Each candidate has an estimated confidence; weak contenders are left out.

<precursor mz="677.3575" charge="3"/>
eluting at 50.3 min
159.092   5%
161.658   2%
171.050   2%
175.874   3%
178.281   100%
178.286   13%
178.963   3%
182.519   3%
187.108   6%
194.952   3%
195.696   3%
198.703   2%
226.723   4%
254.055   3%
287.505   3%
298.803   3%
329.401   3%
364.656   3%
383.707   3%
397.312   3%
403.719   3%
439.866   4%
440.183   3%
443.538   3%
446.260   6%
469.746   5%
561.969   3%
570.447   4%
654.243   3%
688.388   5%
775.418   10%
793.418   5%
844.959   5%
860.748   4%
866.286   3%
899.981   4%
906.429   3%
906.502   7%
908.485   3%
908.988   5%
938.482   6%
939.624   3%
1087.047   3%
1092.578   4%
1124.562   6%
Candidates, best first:
  DVQLSHIIWYSLEGEIK: strong
Modifications: none | Formula: C94H144N22O28 | Precursor mass error: -0.7 ppm | Intensity explained: 26% | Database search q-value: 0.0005 | Protein match: Poly(glycerol-phosphate) alpha-glucosyltransferase (tagE, P13484) | Residues: 208-224 | Species: Bacillus subtilis | Stretches of unproven order: D1-V2, Q3-I7, L12-E13, G14-K17
Peak annotations: Imm-W (159.092), a2 (187.108), y4 (446.260), y8 2+ (469.746), y6 (688.388), y7 (775.418), b7 (793.418), b8 (906.502), y15 2+ (908.485), y15 2+ isotope (908.988), y8 (938.482), b9 (1092.578), y9 (1124.562)

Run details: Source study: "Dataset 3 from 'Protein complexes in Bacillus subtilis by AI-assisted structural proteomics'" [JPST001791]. The sample comes from Bacillus subtilis subsp. subtilis str. 168. Experimental condition: strain: 168; material: cells, soluble proteome; treatment: in-cell crosslinking with DSSO; extract: crosslinked peptides enriched by cation exchange and size exclusion chromatography. Proteolysis: trypsin. Instrument used: Orbitrap Fusion Lumos.